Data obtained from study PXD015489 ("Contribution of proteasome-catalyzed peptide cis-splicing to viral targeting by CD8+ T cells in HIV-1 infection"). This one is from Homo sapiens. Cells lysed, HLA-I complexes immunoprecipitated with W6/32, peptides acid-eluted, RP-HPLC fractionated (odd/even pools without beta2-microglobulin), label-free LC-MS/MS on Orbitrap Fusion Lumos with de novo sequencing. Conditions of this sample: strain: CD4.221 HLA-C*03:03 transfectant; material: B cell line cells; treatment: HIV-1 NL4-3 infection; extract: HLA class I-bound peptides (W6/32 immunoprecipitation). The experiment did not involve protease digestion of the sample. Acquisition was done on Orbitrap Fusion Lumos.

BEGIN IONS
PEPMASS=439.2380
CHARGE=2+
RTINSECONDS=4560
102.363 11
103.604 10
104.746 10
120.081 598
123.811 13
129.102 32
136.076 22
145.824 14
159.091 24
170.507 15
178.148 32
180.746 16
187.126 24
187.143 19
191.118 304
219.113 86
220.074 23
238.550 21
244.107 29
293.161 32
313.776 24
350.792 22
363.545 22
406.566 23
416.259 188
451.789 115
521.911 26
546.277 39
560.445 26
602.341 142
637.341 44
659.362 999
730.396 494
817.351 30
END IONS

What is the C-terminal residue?
Leucine or isoleucine, symbol L/I.

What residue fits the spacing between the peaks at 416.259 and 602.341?
The step is 186.082; tryptophan (W) has residue mass 186.079 and matches it.

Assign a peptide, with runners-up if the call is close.
* FAGWGRAL, confident, 98%

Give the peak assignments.
immonium F	120.081
immonium W	159.091
a2	191.118
b2	219.113
int. GW	244.107
y5-NH3++	293.161
y4	416.259
y5	602.341
y6	659.362
y7	730.396

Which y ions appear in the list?
y4, y5, y6 and y7.

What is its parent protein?
RAS protein activator like-3 (RASAL3, Q86YV0), residues 43 to 50.